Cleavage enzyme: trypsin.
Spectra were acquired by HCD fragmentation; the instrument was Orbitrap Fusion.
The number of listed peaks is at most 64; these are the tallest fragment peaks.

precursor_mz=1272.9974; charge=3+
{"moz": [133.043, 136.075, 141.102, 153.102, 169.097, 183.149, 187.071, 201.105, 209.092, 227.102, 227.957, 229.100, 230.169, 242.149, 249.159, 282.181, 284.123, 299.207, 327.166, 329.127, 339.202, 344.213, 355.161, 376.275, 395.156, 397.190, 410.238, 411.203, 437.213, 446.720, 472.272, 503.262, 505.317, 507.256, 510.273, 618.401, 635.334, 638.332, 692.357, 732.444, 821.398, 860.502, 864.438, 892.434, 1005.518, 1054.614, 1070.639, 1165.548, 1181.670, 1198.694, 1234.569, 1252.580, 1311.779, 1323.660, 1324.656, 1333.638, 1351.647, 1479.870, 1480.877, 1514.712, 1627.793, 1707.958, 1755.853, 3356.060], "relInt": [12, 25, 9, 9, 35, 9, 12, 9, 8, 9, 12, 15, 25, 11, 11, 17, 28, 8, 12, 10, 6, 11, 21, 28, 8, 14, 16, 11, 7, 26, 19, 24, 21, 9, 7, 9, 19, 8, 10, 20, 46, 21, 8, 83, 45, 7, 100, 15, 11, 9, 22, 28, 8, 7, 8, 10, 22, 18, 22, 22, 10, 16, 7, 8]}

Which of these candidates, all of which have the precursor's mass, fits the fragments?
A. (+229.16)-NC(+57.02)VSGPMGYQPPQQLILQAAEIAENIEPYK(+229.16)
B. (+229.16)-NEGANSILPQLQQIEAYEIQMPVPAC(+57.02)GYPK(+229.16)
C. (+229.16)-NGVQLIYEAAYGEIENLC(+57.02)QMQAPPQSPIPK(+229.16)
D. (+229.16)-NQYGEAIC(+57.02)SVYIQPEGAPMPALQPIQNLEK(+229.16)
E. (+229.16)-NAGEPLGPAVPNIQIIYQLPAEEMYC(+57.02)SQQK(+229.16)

The answer is (+229.16)-NQYGEAIC(+57.02)SVYIQPEGAPMPALQPIQNLEK(+229.16), option D. Number of matched b and y ions: 2 for A, 2 for B, 2 for C, 23 for D and 3 for E.

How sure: 0.99
Fragment ions:
y1 +K(+229.16): 376.275
y2 +E: 505.317
y3 +L: 618.401
y4 +N: 732.444
y5 +Q: 860.502
y7 +PI: 1070.639
y8 +Q: 1198.694
y9 +L: 1311.779
y11 +PA: 1479.870
y13 +PM: 1707.958
b1 +(+229.16)-N: 344.213
b2 +Q: 472.272
b3 +Y: 635.334
b4 +G: 692.357
b5 +E: 821.398
b6 +A: 892.434
b7 +I: 1005.518
b8 +C(+57.02): 1165.548
b9 +S: 1252.580
b10 +V: 1351.647
b11 +Y: 1514.712
b12 +I: 1627.793
b13 +Q: 1755.853
y8-NH3: 1181.670
b9-H2O: 1234.569
b10-H2O: 1333.638
a6: 864.438
a10: 1323.660
internal AP-CO: 141.102
internal AP: 169.097
internal GE: 187.071
internal PM-CO: 201.105
internal PE-H2O: 209.092
internal PE: 227.102
internal PM: 229.100
internal IQ: 242.149
internal PAL: 282.181
internal PEG: 284.123
internal IQP: 339.202
internal QPE: 355.161
internal APMP: 397.190
internal PALQ: 410.238
internal PMPAL: 510.273
internal PMPALQ: 638.332
imm C(cam): 133.043
imm Y: 136.075
cleaved tag: 230.169
a10 iso1: 1324.656
y11 iso1: 1480.877